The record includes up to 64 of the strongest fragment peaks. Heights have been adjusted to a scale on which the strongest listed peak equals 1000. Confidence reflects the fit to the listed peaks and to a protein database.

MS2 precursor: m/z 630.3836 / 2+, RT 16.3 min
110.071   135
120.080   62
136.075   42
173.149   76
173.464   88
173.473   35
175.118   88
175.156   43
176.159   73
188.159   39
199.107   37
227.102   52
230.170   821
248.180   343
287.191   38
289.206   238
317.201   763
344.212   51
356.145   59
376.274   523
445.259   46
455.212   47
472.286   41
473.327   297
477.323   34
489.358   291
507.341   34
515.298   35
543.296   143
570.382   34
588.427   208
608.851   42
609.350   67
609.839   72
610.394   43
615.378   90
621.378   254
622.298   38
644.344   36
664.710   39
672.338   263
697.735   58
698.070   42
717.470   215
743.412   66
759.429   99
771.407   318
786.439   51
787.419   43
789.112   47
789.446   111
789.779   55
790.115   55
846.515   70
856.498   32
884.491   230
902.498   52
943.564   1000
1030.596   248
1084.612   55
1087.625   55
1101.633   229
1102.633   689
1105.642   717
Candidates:
#1 (tmt)-SPEEVIK(tmt) 99%
Calculated mass: 1258.7538 Da
Precursor error: -1.0 ppm
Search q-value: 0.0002
Taxon: Chaetomium thermophilum
Observed mass: 1258.753 Da
Residues the ladder does not order: none
Fragment matches:
  943.564 y6
  230.170 whole tag
  317.201 b1
  376.274 y1
  771.407 b5
  489.358 y2
  672.338 b4
  621.378 p-H2O^2+
  289.206 a1
  884.491 b6
  717.470 y4
  588.427 y3
  543.296 b3
  846.515 y5
  743.412 a5
  356.145 PEE internal
  227.102 PE internal
  455.212 PEEV internal
  472.286 y6^2+
  199.107 PE-CO internal
  644.344 a4
  515.298 a3
  856.498 a6

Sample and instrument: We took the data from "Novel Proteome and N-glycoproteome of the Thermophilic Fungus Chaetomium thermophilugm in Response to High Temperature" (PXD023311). Derived from Thermochaetoides thermophila. Conditions of this sample: strain: CGMCC 3.17990; material: mycelium; medium: CCM medium; time: 3 days growth; temperature: 30, 50 and 55 °C mixed in one TMT set; fraction: 10. enzyme=trypsin. How were the spectra acquired? On Q Exactive Plus, using HCD.